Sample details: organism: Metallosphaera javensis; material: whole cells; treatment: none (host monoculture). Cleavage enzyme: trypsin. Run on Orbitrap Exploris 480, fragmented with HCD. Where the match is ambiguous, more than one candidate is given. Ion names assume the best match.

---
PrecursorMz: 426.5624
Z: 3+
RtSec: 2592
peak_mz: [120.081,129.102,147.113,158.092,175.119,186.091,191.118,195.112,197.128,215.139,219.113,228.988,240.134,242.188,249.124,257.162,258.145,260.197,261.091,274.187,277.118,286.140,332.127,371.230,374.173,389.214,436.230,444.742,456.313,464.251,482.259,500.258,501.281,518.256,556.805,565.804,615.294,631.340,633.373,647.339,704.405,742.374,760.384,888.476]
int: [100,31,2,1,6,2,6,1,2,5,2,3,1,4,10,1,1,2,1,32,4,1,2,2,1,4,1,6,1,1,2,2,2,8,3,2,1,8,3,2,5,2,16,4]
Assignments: y1 +R = 175.119, y2 +V = 274.187, y3 +D = 389.214, y3(2+) = 195.112, y4 +E = 518.256, y5 +I = 631.340, y6 +E = 760.384, y7 +K = 888.476, y7(2+) = 444.742, y8(2+) +L = 501.281, y9(2+) +E = 565.804, b2 +FE = 277.118, b5 +LKE = 647.339, y1-NH3 = 158.092, y2-NH3 = 257.162, y6-H2O = 742.374, y9-H2O(2+) = 556.805, b7-H2O(2+) = 436.230, a2 = 249.124, int(KE-H2O) = 240.134, int(LK) = 242.188, int(KE) = 258.145, int(ELK) = 371.230, immonium F = 120.081
Best candidate: FELKEIEDVR, 99%
Modified residues: none | Monoisotopic mass: 1276.6663 Da | Share of listed intensity explained: 74% | Cleavages seen: 9 of 9 | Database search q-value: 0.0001 | Order not shown by the fragments: none